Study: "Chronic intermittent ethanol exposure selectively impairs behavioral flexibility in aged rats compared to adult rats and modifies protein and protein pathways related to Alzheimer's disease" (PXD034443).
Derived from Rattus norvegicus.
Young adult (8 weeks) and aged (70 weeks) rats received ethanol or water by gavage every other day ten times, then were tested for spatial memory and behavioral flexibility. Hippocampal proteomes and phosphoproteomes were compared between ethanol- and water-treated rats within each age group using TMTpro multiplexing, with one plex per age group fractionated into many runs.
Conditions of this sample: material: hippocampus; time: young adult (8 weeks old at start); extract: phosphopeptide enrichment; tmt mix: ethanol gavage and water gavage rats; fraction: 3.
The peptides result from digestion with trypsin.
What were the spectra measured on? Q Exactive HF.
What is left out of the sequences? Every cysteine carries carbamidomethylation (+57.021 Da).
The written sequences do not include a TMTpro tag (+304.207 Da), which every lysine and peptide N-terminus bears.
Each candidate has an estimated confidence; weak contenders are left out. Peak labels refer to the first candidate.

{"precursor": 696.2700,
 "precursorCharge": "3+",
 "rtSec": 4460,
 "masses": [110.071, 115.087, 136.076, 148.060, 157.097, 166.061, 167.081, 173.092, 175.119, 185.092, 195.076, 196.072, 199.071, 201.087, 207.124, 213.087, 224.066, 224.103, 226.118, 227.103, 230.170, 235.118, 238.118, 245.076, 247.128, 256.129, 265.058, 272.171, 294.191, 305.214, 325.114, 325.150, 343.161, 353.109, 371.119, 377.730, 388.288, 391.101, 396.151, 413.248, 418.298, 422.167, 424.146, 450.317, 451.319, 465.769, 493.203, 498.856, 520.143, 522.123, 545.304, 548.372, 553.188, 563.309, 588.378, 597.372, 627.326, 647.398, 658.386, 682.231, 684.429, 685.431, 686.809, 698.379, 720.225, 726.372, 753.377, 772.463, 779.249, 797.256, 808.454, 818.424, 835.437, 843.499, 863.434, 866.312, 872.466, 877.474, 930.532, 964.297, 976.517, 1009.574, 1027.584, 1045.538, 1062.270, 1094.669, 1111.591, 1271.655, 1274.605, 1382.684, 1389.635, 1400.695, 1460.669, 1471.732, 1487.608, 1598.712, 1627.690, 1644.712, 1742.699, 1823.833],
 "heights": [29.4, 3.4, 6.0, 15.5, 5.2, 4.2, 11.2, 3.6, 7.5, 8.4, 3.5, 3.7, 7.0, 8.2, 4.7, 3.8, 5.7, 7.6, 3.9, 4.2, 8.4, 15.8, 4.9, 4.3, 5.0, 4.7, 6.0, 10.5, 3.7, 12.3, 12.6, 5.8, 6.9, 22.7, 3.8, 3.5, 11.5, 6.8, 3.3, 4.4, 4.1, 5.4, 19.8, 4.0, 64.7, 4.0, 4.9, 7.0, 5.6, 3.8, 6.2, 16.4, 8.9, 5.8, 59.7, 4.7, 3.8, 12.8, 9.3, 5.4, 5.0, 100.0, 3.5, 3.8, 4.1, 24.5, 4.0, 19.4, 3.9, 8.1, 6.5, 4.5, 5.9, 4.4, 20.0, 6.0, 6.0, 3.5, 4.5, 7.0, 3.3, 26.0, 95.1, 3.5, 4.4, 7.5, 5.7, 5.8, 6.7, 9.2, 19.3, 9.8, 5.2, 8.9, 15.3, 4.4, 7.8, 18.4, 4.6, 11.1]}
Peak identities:
ion	m/z
Imm-H	110.071
Imm-Y	136.076
y1+	148.060
y2+	247.128
whole tag	305.214
b3-H2O+	545.304
b3+	563.309
a4+	698.379
b4+	726.372
a5+	835.437
b5+	863.434
b6+	976.517
b7-H3PO4+	1045.538
b9-H3PO4+	1274.605
b10-H3PO4+	1389.635
b11-H3PO4+	1460.669
b10+	1487.608
b13-H3PO4+	1742.699
Putative peptide: GSNYHLS[+79.9663]DNDAS[+79.9663]DVE - 99%
Modified residues: phosphorylation on S7 and phosphorylation on S12
Molecular formula: C73[13C]7H122N20[15N]2O39P2
Theoretical neutral mass: 2085.7890 Da
Error: -0.4 ppm
Bonds covered: 7 of 14
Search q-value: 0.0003
Source protein: Proton myo-inositol cotransporter (Slc2a13, Q921A2)
Residues: 623-637
Organism: Rattus norvegicus
Neutral mass: 2085.788 Da
Order not fixed by the main ion series: G1-N3, S7-D10, A11-D13